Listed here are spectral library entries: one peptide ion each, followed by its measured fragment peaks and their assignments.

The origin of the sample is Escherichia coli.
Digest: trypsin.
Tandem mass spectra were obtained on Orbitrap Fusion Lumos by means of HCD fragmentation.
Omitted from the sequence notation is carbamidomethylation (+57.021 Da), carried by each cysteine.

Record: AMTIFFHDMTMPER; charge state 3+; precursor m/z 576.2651
  175.091	35.2 [a2]
  175.119	4.0 [y1]
  178.286	7.3
  187.145	12.9 [int TI-CO]
  197.129	1.9 [int TI-H2O]
  201.111	2.1 [y3²⁺]
  201.124	2.0
  203.086	17.3 [b2]
  215.140	8.2 [int TI]
  239.096	2.4
  246.091	4.6
  253.094	1.8 [int HD]
  267.150	2.1
  285.136	2.1 [int FH]
  286.123	3.6 [b3-H2O]
  299.063	2.4
  304.134	8.5 [b3]
  355.071	13.2
  362.209	3.9 [int TIF]
  371.212	2.3
  384.189	2.4 [y3-NH3]
  399.207	3.9 [b4-H2O]
  401.216	13.4 [y3]
  417.218	1.8 [b4]
  418.242	2.0
  432.204	2.9 [int FFH]
  502.903	2.2
  503.237	3.1
  508.720	16.4 [y8²⁺]
  508.906	2.4 [y12³⁺]
  532.257	6.9 [y4]
  535.913	2.2
  536.247	2.5
  543.786	2.8
  546.583	4.6
  546.916	5.2
  552.920	2.1
  570.262	50.3 [precursor-H2O³⁺]
  570.596	61.4 [precursor-H2O³⁺ 13C]
  571.296	2.6
  582.254	11.9 [y9²⁺]
  600.328	2.5
  603.312	1.8
  633.304	8.6 [y5]
  655.789	46.3 [y10²⁺]
  684.871	3.9
  692.869	3.6
  712.331	24.1 [y11²⁺]
  731.371	2.3
  741.414	2.4
  742.898	3.2
  753.851	3.0 [y12-H2O²⁺]
  761.364	2.0
  762.855	100.0 [y12²⁺]
  767.848	3.0
  784.423	2.2
  798.425	2.6
  819.370	2.8 [y13-H2O²⁺]
  828.376	4.7 [y13²⁺]
  879.372	18.4 [y7]
  883.490	3.3
  1016.432	14.6 [y8]
  1163.500	6.6 [y9]
  1310.569	6.1 [y10]
Posterior probability: 0.99

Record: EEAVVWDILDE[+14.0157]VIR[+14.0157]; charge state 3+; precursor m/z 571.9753
  173.093	6.6
  178.288	66.1
  189.135	5.7 [y1]
  199.181	10.1 [int IL-CO]
  227.176	9.0 [int IL]
  229.119	13.9 [int DI]
  233.166	8.8
  246.182	9.1
  259.093	5.7 [b2]
  261.161	10.1
  302.115	10.0 [int WD]
  302.151	9.0
  302.219	7.2 [y2]
  312.120	6.6 [b3-H2O]
  358.163	6.4 [int DE[+14.0157]V]
  383.194	8.9
  386.734	15.8 [y6²⁺]
  386.751	5.5
  390.204	6.0
  401.184	8.9 [int VWD]
  401.289	13.5 [y3]
  411.189	20.2 [b4-H2O]
  419.230	6.7
  429.200	16.3 [b4]
  436.285	5.7
  458.736	7.6
  471.734	5.7
  473.252	7.3
  487.327	6.8
  510.258	14.3 [b5-H2O]
  515.278	9.0
  518.300	6.6
  522.786	6.6
  528.269	20.7 [b5]
  544.347	24.2 [y4]
  559.383	7.3
  615.294	7.4
  618.316	17.0
  634.330	5.9
  643.365	7.7 [y10²⁺]
  659.375	100.0 [y5]
  673.427	44.9
  686.671	13.0
  714.351	5.4 [b6]
  717.385	10.4
  736.409	7.0
  772.459	69.9 [y6]
  772.496	42.2
  829.376	39.5 [b7]
  842.538	5.6
  843.389	8.8
  846.428	30.6
  857.459	6.0 [precursor²⁺]
  871.565	27.6
  885.544	7.3 [y7]
  915.462	6.7
  916.464	19.9
  942.461	17.8 [b8]
  945.495	20.4
  1000.569	8.2 [y8]
  1000.615	5.5
  1011.539	7.9
  1029.548	26.9
  1030.450	5.9
Posterior probability: 0.90

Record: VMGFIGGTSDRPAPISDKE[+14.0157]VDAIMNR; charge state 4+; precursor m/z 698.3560
  155.119	19.4
  177.103	3.0 [int GF-CO]
  178.289	1.9
  203.122	41.9 [a2]
  205.098	2.3 [int GF]
  214.091	1.3
  231.117	20.9 [b2]
  233.166	1.3
  288.139	9.9 [b3]
  318.183	1.9 [int GFI]
  336.139	4.5 [int MGF]
  407.213	9.2 [a4]
  417.252	1.4
  420.205	2.1 [y3]
  421.229	1.4
  435.208	7.4 [b4]
  449.224	2.5 [int MGFI]
  520.297	2.2 [a5]
  533.289	2.0 [y4]
  545.292	4.7 [y9²⁺]
  548.293	4.4 [b5]
  604.326	6.8 [y5]
  646.322	1.3 [y11²⁺]
  673.589	2.9 [y25⁴⁺]
  673.840	5.2 [y25⁴⁺ 13C]
  693.855	3.1 [b14²⁺]
  694.105	4.9 [precursor-NH3⁴⁺]
  710.363	1.5 [y19³⁺]
  713.356	2.1
  719.354	8.8 [y6]
  729.371	6.5 [y20³⁺]
  742.707	1.7
  748.378	46.6 [y21³⁺]
  751.391	3.2 [y13²⁺]
  763.390	1.2 [b8]
  769.897	1.4
  770.399	1.4
  786.072	35.7 [y22³⁺]
  818.422	9.0 [y7]
  835.095	8.5 [y23³⁺]
  848.099	2.2
  848.433	3.8
  854.102	100.0 [y24³⁺]
  871.942	2.1
  897.782	16.5 [y25³⁺]
  898.117	29.6 [y25³⁺ 13C]
  913.486	2.8 [y16²⁺]
  921.476	1.4
  952.488	1.8
  961.480	10.9 [y8]
  978.991	2.2
  1014.514	1.8 [y18²⁺]
  1059.525	1.4
  1089.575	1.8 [y9]
  1093.550	3.6 [y20²⁺]
  1114.052	1.5
  1122.061	14.4 [y21²⁺]
  1154.547	2.2
  1178.603	2.9 [y22²⁺]
  1269.661	1.5
  1282.642	1.2
  1291.634	2.2 [y11]
  1471.724	1.3
  1472.722	1.4
Posterior probability: 0.90